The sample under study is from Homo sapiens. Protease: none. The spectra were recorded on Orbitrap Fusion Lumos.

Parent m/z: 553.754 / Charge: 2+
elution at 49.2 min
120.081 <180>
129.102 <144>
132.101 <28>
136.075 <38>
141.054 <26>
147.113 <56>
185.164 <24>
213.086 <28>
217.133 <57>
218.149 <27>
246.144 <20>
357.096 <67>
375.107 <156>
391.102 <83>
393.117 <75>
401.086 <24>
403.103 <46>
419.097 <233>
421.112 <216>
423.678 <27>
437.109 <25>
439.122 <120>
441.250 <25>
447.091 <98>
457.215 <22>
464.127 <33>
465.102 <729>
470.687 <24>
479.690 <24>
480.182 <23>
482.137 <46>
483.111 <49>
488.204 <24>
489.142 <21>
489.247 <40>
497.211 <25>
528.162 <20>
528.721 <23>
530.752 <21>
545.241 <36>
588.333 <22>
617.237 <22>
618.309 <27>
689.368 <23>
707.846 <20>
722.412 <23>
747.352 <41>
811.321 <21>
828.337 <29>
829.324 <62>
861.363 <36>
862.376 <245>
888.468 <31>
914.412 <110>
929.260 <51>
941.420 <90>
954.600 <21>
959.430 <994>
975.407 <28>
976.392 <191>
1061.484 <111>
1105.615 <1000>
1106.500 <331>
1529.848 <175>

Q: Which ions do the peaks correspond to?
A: 120.081 (immonium F), 132.101 (y1), 217.133 (a2), 246.144 (y2), 479.690 (b8-NH3^2), 488.204 (b8^2), 545.241 (p-NH3^2), 618.309 (y5), 747.352 (y6), 861.363 (b7), 862.376 (y7), 941.420 (y8-H2O), 959.430 (y8), 975.407 (b8), 1106.500 (p)

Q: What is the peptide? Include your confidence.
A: FPDEKEDNL
How sure: very high

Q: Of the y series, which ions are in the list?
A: y1, y2, y5, y6, y7 and y8.

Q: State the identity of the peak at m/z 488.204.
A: The ion b8^2 gives the peak at m/z 488.204; it corresponds to the first 8 residues (FPDEKEDN), charge 2+.

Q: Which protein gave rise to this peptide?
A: Exosome complex component 10 (EXOSC10, Q01780), residues 638 to 646.